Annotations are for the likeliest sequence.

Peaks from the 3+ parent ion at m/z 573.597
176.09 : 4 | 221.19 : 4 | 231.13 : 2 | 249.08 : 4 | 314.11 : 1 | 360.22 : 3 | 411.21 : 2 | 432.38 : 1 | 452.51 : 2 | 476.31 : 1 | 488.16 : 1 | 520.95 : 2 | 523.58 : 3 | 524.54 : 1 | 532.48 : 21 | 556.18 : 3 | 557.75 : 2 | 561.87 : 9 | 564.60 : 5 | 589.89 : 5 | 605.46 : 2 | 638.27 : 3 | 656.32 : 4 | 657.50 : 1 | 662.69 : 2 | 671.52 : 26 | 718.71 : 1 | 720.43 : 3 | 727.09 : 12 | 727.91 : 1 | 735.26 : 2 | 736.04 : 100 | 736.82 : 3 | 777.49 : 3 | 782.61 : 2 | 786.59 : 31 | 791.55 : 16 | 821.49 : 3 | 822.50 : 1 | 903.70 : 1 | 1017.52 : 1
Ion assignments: a2 at 221.19, b2-H2O at 231.13, b2 at 249.08, b3-H2O at 360.22, y9++ at 532.48, y10++ at 589.89, y5 at 605.46, b5-H2O at 638.27, b5 at 656.32, b5 M+1 at 657.50, y11++ at 671.52, y6 at 720.43, y12-H2O++ at 727.09, y12++ at 736.04, y13-H2O++ at 777.49, y13++ at 786.59, y7 at 821.49, y7 M+1 at 822.50
Best hit: FTEYDNKTDESIEK
Confidence: 0.99
Mods: none | Monoisotopic mass: 1717.7683 Da | Share of listed intensity explained: 78% | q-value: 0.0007 | Residues the ladder does not order: N6-K7, E10-K14

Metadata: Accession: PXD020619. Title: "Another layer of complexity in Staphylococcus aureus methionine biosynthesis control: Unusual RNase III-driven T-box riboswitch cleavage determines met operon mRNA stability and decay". Organism: Staphylococcus aureus subsp. aureus str. Newman. Sample details: strain: Newman; material: cells; medium: chemically defined medium without methionine; treatment: methionine addition after methionine deprivation; dose: 10 mM methionine. Proteolytic enzyme: trypsin. MS2 resolution: low (0.5 m/z tolerance).